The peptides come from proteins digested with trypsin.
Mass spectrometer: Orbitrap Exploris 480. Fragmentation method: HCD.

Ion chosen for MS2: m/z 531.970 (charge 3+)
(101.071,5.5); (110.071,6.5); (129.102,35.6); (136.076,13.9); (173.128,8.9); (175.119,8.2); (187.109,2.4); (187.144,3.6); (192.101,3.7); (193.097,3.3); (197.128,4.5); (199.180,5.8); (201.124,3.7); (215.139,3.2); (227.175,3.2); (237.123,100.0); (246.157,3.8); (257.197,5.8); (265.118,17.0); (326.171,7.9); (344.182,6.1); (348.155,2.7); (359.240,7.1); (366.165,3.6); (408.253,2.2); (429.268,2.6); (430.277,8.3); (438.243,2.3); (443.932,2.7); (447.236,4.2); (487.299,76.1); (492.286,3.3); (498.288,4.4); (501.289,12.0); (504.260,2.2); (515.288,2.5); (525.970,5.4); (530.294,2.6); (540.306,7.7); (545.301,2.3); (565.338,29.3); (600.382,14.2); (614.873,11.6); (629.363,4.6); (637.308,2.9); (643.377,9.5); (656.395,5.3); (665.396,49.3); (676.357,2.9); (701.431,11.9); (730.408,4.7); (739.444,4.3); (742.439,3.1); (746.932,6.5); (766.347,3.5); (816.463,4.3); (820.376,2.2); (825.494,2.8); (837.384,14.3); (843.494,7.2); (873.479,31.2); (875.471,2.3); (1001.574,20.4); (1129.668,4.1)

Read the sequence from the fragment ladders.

Precursor m/z 531.970 at 3+ works out to 1592.888 Da neutral mass.

y series read C-terminus first; origin at water plus a proton (19.018):
y1 175.119: +156.101 = R
y2 246.157: +71.038 = A
y3 359.240: +113.083 = L/I
y4 430.277: +71.037 = A
y5 487.299: +57.022 = G
y6 600.382: +113.083 = L/I
y7 701.431: +101.049 = T
y8 816.463: +115.032 = D
y9 873.479: +57.016 = G
y10 1001.574: +128.095 = K
y11 1129.668: +128.094 = K
Difference between MH+ and the last y ion: 464.23 = an open gap

The b-ion series, read from the N-terminus, with a start of 1.007 (one proton):
b2 265.118: +264.111 = perhaps T + Y (order unknown)
b3 366.165: +101.047 = T

The complement of y 1129.668 lies 99.07 from b 366.165: V

Combined: {264.111}TVKKGDTLGALAR. These steps give only the mass of each gap. L is written for L/I.

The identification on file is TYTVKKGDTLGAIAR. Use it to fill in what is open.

264.111 = TY (calculated 264.111)
Calculated mass 1592.889 Da; observed 1592.888 Da.

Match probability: 99%
Identified fragments:
136.08 → imm(Y)
173.13 → internal-TV-CO
175.12 → y1
187.14 → internal-TL-CO
197.13 → internal-TL-H2O
201.12 → internal-TV
215.14 → internal-TL
237.12 → a2
246.16 → y2
257.20 → internal-KK
265.12 → b2
348.16 → b3-H2O
359.24 → y3
366.17 → b3
430.28 → y4
443.93 → y13^3+
447.24 → b8^2+
487.30 → y5
492.29 → y10-H2O^2+
498.29 → y14^3+
501.29 → y10^2+
525.97 → precursor-H2O^3+
545.30 → b10-H2O^2+
565.34 → y11^2+
600.38 → y6
614.87 → y12^2+
656.40 → y13-H2O^2+
665.40 → y13^2+
701.43 → y7
746.93 → y14^2+
816.46 → y8
873.48 → y9
1001.57 → y10
1129.67 → y11